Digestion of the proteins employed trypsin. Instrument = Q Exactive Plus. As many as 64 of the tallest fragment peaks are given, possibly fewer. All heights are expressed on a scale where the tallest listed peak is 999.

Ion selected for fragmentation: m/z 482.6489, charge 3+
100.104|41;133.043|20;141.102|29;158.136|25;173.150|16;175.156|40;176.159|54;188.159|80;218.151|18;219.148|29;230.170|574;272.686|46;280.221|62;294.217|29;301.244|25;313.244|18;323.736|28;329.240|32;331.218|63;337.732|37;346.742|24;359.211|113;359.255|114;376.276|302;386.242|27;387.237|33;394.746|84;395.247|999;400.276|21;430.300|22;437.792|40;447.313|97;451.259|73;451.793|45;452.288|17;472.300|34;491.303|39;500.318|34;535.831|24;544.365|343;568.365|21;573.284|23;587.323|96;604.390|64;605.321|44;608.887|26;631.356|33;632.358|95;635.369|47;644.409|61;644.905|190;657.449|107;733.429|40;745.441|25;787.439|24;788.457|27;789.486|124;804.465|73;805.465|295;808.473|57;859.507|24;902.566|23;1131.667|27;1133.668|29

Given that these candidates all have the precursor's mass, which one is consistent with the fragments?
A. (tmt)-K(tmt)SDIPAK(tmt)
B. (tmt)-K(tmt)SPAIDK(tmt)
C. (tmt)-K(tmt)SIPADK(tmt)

Best fit: A
The number of matched b and y ions is 14 for A, 7 for B and 6 for C.

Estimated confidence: 0.99
Labelled peaks:
- cleaved tag, 230.170
- y3++, 272.686
- b1++, 294.217
- b2++, 337.732
- y1, 376.276
- b3-H2O++, 386.242
- b3++, 395.247
- y2, 447.313
- b4++, 451.793
- b5++, 500.318
- b6++, 535.831
- y3, 544.365
- y4, 657.449
- b3, 789.486
- y6, 859.507
- b4, 902.566